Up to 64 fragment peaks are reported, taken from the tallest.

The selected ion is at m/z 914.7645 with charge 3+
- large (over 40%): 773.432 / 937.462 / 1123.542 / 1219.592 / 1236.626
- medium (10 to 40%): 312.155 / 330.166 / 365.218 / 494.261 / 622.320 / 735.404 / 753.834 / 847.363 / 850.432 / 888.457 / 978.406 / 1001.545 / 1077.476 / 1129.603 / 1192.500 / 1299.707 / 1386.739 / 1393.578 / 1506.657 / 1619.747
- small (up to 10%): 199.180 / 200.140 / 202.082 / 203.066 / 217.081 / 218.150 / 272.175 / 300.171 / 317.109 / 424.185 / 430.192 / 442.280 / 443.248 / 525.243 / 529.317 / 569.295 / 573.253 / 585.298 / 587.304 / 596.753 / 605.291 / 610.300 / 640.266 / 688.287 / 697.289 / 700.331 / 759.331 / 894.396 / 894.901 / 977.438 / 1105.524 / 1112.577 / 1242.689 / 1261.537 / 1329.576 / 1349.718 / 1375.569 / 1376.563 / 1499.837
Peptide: KSFSSYM[+15.9949]MVDSNILWSDIQEFAK, 0.99
PTMs: oxidation on M7 | Molecular formula: C123H184N28O39S2 | Residues the ladder does not order: K1-Y6, A22-K23
Labelled peaks:
1123.542,y9
937.462,y8
1236.626,y10
1219.592,y10-NH3
1393.578,b12
850.432,y7
753.834,b13++
978.406,b8
1077.476,b9
735.404,y6
622.320,y5
847.363,b7
1506.657,b13
365.218,y3
494.261,y4
1192.500,b10
1619.747,b14
596.753,b10++
218.150,y2
424.185,b7++
317.109,DSN internal
697.289,b12++
894.901,b15-NH3++
605.291,y5-NH3
610.300,y10-NH3++
688.287,b12-H2O++
200.140,y2-H2O
1105.524,y9-H2O
700.331,b6
272.175,LW-CO internal
430.192,DSNI internal
1376.563,b12-H2O iso1
300.171,LW internal
202.082,SN internal
640.266,b11++
1329.576,b12-CH4SO
1349.718,y11
1375.569,b12-H2O
203.066,DS internal
Probably mixed in: DTILSGLQIDPFSGPLR, 2+, precursor 915.00. Ions: b2 217.081, b3 330.166, y4 442.280, b4 443.248, b6 587.304, y7 773.432, y8 888.457, y9 1001.545, y10 1129.603, y11 1242.689, y12 1299.707, y13 1386.739

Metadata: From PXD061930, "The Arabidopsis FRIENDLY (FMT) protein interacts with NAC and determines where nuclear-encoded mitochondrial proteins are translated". Derived from Arabidopsis thaliana. Digestion enzyme: trypsin. Instrument: Q Exactive Plus.